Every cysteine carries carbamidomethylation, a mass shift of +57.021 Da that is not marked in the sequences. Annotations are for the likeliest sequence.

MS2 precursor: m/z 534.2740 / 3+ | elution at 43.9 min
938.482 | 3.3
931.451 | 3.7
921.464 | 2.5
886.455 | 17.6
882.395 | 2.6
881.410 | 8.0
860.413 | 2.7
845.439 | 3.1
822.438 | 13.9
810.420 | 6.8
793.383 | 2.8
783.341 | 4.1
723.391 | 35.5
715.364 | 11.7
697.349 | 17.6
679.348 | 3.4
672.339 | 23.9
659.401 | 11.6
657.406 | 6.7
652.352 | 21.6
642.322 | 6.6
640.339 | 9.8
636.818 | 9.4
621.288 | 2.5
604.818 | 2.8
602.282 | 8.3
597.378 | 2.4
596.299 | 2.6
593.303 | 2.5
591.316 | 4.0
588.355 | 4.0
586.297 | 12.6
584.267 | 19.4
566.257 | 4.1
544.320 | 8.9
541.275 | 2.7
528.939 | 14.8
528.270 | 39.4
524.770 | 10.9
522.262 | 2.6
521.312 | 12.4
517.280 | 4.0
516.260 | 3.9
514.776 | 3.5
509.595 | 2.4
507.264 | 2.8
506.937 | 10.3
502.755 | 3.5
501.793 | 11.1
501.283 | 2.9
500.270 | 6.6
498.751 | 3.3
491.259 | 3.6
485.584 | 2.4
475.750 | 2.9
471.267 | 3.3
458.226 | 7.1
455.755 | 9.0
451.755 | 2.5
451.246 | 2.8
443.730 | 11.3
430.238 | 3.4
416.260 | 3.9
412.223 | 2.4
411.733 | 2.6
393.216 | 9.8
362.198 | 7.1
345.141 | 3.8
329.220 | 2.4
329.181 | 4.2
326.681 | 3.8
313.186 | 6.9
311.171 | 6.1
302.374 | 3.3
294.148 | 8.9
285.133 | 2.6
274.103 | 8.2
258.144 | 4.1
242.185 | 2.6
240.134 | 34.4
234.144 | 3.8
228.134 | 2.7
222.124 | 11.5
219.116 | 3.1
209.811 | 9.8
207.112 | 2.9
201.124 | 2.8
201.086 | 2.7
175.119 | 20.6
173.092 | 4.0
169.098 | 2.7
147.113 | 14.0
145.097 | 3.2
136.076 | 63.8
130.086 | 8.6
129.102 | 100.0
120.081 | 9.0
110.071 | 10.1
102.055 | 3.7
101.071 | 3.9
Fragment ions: 147.113 -> y1, 294.148 -> y2, 393.216 -> y3, 521.312 -> y4, 652.352 -> y5, 326.681 -> y5^2, 723.391 -> y6, 362.198 -> y6^2, 886.455 -> y7, 443.730 -> y7^2, 500.270 -> y8^2, 586.297 -> y10^2, 636.818 -> y11^2, 672.339 -> y12^2, 491.259 -> y13^3, 258.144 -> b2, 329.181 -> b3, 602.282 -> b6, 715.364 -> b7, 129.102 -> y1-18, 130.086 -> y1-17, 329.220 -> y3-64, 588.355 -> y5-64, 411.733 -> y7-64^2, 604.818 -> y11-64^2, 640.339 -> y12-64^2, 240.134 -> b2-18, 311.171 -> b3-18, 412.223 -> b4-18, 584.267 -> b6-18, 697.349 -> b7-18, 860.413 -> b8-18, 931.451 -> b9-18, 102.055 -> a1, 528.270 -> prec-18^3, 145.097 -> int AT-28, 173.092 -> int AT, 274.103 -> int TGD, 345.141 -> int ATGD, 136.076 -> imm(Y)
Rank 1: EKATGDIYAMKVM[+15.9949]K (prob. 99%)
Molecular formula: C69H117N17O22S2
Cleavages seen: 12 of 13
Protein: Citron Rho-interacting kinase (CIT, O14578)
Organism: Homo sapiens
Observed mass: 1599.800 Da

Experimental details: Sample origin: Homo sapiens. The sample: material: cultured breast cancer cells. The digesting enzyme was trypsin. How were the ions fragmented? By HCD.